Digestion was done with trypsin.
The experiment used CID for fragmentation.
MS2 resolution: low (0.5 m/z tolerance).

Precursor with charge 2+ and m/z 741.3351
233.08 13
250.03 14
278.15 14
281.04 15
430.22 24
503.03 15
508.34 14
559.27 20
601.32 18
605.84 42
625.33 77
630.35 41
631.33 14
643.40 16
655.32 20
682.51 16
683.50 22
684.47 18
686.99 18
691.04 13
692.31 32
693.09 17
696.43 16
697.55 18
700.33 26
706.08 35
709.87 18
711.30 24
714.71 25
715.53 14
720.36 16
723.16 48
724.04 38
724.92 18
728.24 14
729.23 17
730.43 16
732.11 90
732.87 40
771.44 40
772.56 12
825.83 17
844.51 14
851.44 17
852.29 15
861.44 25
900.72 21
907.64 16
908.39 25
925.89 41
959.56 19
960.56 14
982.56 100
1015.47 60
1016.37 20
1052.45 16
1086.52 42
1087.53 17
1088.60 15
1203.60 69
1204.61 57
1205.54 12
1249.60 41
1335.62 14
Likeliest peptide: TMYAN[Deamidated]EGLGSFYK (confidence 0.98)
Intensity explained: 30%
Observed mass: 1480.656 Da
Stretches of unproven order: N5-E6, G7-L8, G9-Y12
Fragment ions:
ion	m/z
b2	233.08
y9++	508.34
y5	601.32
y11++	625.33
y12++	691.04
y6-H2O	696.43
b6	711.30
prec-H2O++	732.11
y7	771.44
y7 M+1	772.56
y9	1015.47
y9 M+1	1016.37
y10	1086.52
y10 M+1	1087.53
y11	1249.60
b12	1335.62